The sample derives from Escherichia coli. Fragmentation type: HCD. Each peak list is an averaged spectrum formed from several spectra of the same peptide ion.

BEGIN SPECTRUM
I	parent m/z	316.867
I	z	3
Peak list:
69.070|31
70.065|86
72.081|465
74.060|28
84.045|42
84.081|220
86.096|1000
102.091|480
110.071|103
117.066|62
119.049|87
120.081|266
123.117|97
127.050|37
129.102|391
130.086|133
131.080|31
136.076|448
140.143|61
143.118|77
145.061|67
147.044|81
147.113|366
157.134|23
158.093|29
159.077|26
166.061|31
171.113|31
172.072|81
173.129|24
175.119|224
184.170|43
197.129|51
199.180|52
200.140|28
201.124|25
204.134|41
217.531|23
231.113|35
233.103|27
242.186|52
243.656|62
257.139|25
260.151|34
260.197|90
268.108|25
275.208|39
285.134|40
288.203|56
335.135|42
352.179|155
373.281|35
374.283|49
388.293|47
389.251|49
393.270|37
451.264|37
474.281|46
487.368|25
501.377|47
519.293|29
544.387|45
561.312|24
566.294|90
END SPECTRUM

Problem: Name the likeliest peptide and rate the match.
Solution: YGNILLKK (0.99)

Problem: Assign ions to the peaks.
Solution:
* 147.113 = y_1
* 74.060 = y_1 2+
* 275.208 = y_2
* 388.293 = y_3
* 501.377 = y_4
* 393.270 = y_7 2+
* 335.135 = b_3
* 129.102 = y_1-H2O
* 130.086 = y_1-NH3
* 84.081 = imm(K-NH3)
* 86.096 = imm(L/I)
* 136.076 = imm(Y)